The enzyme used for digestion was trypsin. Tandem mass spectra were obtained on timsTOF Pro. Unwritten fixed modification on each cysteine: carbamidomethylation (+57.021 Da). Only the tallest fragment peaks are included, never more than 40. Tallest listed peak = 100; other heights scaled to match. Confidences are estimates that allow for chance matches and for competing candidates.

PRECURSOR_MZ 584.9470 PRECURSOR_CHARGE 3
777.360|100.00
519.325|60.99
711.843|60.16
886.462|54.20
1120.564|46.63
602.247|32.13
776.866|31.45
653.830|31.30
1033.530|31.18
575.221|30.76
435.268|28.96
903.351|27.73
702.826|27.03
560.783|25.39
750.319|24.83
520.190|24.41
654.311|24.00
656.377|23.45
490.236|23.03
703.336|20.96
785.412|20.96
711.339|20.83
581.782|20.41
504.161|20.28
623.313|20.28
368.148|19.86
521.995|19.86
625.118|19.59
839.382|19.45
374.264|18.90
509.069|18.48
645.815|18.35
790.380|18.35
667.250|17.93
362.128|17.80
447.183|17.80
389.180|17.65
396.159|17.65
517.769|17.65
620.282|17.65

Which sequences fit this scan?
SLMDWSFTEHFKPK
Match confidence: secure
Also possible: n/a

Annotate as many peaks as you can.
y(4) (519.325) | y(5) (656.377) | y(6) (785.412) | y(7) (886.462) | y(8) (1033.530) | y(9) (1120.564) | y(9)++ (560.783) | y(10)++ (653.830) | y(11)++ (711.339) | y(12)++ (776.866) | b(4) (447.183) | y(11)-NH3++ (702.826) | internal TEH (368.148)

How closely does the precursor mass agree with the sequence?
We calculate m/z 584.9520, so the error is -8.5 ppm.

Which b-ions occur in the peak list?
b4.